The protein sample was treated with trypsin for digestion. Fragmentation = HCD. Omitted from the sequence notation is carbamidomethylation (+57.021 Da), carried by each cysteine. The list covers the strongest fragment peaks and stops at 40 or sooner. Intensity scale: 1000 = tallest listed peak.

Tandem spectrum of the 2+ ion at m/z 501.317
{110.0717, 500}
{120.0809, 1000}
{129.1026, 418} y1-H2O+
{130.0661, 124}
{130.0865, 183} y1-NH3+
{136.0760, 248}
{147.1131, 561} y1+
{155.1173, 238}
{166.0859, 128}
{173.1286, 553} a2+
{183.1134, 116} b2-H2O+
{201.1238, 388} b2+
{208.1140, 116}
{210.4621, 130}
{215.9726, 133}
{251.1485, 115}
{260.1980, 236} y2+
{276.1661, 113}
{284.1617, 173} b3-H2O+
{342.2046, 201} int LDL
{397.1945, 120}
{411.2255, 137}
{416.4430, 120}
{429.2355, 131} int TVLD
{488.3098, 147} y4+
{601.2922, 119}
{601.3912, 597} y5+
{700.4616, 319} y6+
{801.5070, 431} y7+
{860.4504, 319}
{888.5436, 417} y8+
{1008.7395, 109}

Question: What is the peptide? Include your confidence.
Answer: LSTVLDLLK
ID confidence: 99%